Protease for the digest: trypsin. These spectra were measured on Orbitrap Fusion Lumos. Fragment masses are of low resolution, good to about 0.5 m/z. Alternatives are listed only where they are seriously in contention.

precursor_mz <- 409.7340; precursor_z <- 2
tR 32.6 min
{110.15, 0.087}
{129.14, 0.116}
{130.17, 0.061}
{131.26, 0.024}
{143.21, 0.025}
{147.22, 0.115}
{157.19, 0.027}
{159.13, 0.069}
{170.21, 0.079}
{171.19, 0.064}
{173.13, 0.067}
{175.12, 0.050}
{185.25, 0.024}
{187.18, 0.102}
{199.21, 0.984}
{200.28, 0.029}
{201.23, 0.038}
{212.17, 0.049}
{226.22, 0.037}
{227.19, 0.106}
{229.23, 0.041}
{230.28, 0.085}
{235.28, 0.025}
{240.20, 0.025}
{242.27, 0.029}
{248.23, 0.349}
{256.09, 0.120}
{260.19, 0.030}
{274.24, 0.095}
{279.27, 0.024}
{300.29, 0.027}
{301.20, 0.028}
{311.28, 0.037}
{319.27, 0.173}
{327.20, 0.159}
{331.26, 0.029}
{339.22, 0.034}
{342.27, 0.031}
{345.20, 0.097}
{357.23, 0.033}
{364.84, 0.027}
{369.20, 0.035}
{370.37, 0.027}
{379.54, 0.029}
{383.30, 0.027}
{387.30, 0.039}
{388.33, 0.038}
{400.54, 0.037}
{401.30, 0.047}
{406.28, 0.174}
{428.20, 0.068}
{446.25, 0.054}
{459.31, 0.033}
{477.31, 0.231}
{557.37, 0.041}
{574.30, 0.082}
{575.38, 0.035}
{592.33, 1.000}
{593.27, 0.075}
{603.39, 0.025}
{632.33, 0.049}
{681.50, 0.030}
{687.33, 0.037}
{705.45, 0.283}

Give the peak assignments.
147.22 y1 +K; 248.23 y2 +T; 319.27 y3 +A; 406.28 y4 +S; 477.31 y5 +A; 592.33 y6 +D; 705.45 y7 +I; 227.19 b2 +LI; 342.27 b3 +D; 129.14 y1-18; 301.20 y3-18; 459.31 y5-18; 574.30 y6-18; 199.21 a2; 230.28 y2-18 or y5-18(2+); 593.27 y6+i

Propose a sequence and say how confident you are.
1) LIDASATK | almost certain

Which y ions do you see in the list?
y1, y2, y3, y4, y5, y6 and y7.

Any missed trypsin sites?
The peptide contains none.